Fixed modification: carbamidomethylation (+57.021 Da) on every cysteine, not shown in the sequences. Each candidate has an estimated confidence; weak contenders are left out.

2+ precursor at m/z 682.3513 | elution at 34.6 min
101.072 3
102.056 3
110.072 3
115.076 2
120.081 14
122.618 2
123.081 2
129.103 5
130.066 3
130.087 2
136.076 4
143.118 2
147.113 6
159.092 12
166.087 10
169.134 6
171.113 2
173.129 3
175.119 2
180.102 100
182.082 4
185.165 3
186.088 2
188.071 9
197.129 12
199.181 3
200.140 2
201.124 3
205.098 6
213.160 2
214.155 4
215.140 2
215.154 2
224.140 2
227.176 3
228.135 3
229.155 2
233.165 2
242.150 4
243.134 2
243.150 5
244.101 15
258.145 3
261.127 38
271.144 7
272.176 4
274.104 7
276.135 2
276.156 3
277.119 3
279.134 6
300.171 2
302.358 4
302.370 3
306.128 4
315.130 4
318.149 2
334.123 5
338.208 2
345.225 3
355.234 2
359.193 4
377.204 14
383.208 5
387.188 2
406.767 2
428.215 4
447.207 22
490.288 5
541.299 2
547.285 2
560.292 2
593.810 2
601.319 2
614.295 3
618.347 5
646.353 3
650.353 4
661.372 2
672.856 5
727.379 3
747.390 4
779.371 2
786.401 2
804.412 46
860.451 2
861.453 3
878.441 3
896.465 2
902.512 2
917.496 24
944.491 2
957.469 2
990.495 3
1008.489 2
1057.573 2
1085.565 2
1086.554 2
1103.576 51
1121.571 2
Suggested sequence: LM[Oxidation]WLGEQITEK
Probability: 0.99
Competing matches: nothing close
Modified residues: oxidation on M2
Calculated monoisotopic mass: 1362.6853 Da
Bonds covered: 9 of 10
Taxon: Legionella pneumophila
Observed mass: 1362.688 Da
Specificity: one end was not made by the enzyme
Order not fixed by the main ion series: L1-M2
Peak identities:
  1103.576 y9
  804.412 y7
  261.127 b2
  917.496 y8
  447.207 b3
  377.204 y3
  197.129 b2-CH4SO
  159.092 imm. W
  147.113 y1
  490.288 y4
  383.208 b3-CH4SO
  618.347 y5
  129.103 y1-H2O
  359.193 y3-H2O
  650.353 p-CH4SO²⁺
  315.130 int GEQ
  428.215 int LGEQ
  747.390 y6
  101.072 imm. Q
  258.145 y2-H2O
  276.156 y2
  102.056 imm. E
  1085.565 y9-H2O
  130.087 y1-NH3
  601.319 y5-NH3
  1086.554 y9-NH3
  786.401 y7-H2O
  560.292 b4

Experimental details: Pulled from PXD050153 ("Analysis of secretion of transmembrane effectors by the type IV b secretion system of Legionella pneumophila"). The sample was obtained from Legionella pneumophila. The protein sample was treated with trypsin for digestion. MS/MS on Q Exactive, fragmentation by HCD.